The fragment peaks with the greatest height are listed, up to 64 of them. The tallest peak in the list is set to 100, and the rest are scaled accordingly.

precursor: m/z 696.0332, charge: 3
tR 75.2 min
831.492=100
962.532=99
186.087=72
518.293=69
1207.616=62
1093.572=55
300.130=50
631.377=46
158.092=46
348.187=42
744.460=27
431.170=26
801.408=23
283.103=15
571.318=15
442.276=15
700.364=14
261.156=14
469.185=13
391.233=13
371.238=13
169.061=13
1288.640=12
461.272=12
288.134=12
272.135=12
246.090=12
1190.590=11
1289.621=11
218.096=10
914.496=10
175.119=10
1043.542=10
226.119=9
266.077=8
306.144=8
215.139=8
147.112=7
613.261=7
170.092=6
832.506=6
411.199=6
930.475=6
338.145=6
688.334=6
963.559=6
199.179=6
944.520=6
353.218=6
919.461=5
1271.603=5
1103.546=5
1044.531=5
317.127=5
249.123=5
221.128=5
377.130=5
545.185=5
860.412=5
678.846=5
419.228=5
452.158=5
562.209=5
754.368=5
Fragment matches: 158.092 (y(1)-17), 801.408 (y(7)), 571.318 (y(5)), 442.276 (y(4)), 700.364 (y(6)), 391.233 (a(4)), 371.238 (y(3)), 288.134 (b(3)-18), 914.496 (y(8)), 175.119 (y(1)), 1043.542 (b(10)), 306.144 (b(3)), 930.475 (b(9)), 249.123 (b(2)), 221.128 (a(2)), 419.228 (b(4))
Rank 1: FTGIPQNATLELTEEAPVR
ID confidence: secure, 99%
Mods: none | Molecular formula: C92H148N24O31 | Precursor mass error: +1.7 ppm | Share of listed intensity explained: 18% | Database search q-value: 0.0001 | Protein: TUG ubiquitin-like domain-containing protein (Esi_0245_0032, D7FT66) | Protein's organism: Ectocarpus siliculosus | Observed mass: 2085.078 Da | Order not fixed by the main ion series: F1-T2, P5-T9, P17-V18

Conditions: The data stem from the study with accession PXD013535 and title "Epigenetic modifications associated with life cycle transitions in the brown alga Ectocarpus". The sample was prepared from Ectocarpus siliculosus. Conditions of this sample: strain: Ec32; material: histones from isolated nuclei; extract: acid-extracted histones, SDS-PAGE gel band, protease digest. Cleavage enzyme: trypsin. Mass spectrometer: Q Exactive HF-X. Fragmentation method: HCD.